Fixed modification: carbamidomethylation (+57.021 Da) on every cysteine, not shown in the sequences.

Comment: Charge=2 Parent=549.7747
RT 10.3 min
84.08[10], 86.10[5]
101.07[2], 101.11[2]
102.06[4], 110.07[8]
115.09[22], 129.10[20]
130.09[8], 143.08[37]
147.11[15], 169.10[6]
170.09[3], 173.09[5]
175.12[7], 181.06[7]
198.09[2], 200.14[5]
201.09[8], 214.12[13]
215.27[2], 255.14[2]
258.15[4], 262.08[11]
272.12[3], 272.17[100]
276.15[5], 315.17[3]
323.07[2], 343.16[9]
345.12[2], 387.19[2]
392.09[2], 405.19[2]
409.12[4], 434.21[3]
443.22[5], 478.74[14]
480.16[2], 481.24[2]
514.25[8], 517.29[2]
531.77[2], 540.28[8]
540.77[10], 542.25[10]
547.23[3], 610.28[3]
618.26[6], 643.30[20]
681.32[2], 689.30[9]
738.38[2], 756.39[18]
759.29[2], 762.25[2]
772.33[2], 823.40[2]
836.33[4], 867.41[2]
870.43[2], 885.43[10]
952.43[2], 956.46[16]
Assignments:
147.11 → y1 +K
276.15 → y2 +E
405.19 → y3 +E
542.25 → y4 +H
643.30 → y5 +T
756.39 → y6 +I
885.43 → y7 +E
443.22 → y7²⁺
956.46 → y8 +A
478.74 → y8²⁺
514.25 → y9²⁺ +A
143.08 → b2 +AA
214.12 → b3 +A
343.16 → b4 +E
823.40 → b8
952.43 → b9 +E
129.10 → y1-H2O
130.09 → y1-NH3
258.15 → y2-H2O
387.19 → y3-H2O
738.38 → y6-H2O
867.41 → y7-H2O
434.21 → y7-H2O²⁺
115.09 → a2
315.17 → a4
540.77 → parent-H2O²⁺
173.09 → internal AE-CO
201.09 → internal AE
84.08 → K-NH3 immonium
86.10 → L/I immonium
101.11 → K immonium
102.06 → E immonium
110.07 → H immonium
Best hit: AAAEITHEEK, probability 0.99
Elemental formula: C46H75N13O18 | Calculated monoisotopic mass: 1097.5353 Da | Precursor mass error: -0.4 ppm | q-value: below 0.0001 | Measured neutral mass: 1097.535 Da | Order not shown by the fragments: none
Probable co-eluting peptide: NM[Oxidation]M[Oxidation]AACDPR, 2+, precursor 549.21. Ions: y1 175.12, b2 262.08, y2 272.17, b3 409.12, b4 480.16, y4 547.23, y5 618.26, y6 689.30

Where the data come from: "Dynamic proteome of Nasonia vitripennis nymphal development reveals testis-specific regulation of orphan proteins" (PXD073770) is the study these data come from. organism=Nasonia vitripennis. Digestion protease: trypsin. Mass spectrometer: Q Exactive HF.